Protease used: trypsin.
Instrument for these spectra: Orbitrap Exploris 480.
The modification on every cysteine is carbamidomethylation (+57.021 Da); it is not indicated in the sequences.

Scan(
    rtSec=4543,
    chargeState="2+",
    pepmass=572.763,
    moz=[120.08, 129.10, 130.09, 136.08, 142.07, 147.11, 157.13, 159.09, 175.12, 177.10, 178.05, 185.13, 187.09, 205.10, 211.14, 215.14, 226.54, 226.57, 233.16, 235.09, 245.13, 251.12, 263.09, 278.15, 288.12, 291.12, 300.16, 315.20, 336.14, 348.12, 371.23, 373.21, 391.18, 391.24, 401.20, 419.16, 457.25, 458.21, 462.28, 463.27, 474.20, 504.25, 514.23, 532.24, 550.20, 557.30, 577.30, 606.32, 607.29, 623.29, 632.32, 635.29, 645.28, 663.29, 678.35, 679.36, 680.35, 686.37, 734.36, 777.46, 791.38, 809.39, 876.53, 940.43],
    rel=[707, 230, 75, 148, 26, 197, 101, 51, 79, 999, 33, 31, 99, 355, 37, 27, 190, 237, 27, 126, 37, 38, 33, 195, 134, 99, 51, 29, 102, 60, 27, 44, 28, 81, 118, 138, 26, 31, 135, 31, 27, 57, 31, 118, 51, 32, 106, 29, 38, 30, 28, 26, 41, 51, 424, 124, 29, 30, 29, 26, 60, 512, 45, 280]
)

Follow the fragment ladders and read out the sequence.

The precursor ion at m/z 572.763 carries charge 2+, so its neutral mass is 1143.511 Da.

Beginning at water plus a proton (19.018), read the y ions from the C-terminus:
y1 147.11: +128.09 = K
y2 278.15: +131.04 = M
y3 391.24: +113.09 = L/I
y4 462.28: +71.04 = A
y5 577.30: +115.02 = D
y6 678.35: +101.05 = T
y7 809.39: +131.04 = M
y8 940.43: +131.04 = M
Final y -> MH+: 204.09 = a gap (could be F + G, in either order)

b-ion series, N-terminus onward, starting at 1.007 (a proton):
b2 205.10: +204.09 = a gap (could be F + G, in either order)
b3 336.14: +131.04 = M

So far the sequence reads {204.09}MMTDALMK, with masses in place of the unread parts. L is written for L/I.

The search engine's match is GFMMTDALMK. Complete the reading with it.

- GF: calculated 204.090, observed 204.09
Calculated mass 1143.513 Da; observed 1143.511 Da.

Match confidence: 99%
Peaks accounted for:
147.11 y1
278.15 y2
391.24 y3
462.28 y4
577.30 y5
678.35 y6
809.39 y7
940.43 y8
205.10 b2
336.14 b3
129.10 y1-H2O
130.09 y1-NH3
791.38 y7-H2O
187.09 b2-H2O
177.10 a2
157.13 int(AL-CO)
185.13 int(AL)
235.09 int(MM-CO)
263.09 int(MM)
288.12 int(TDA)
300.16 int(DAL)
348.12 int(MTD)
401.20 int(TDAL)
419.16 int(MTDA)
120.08 immonium F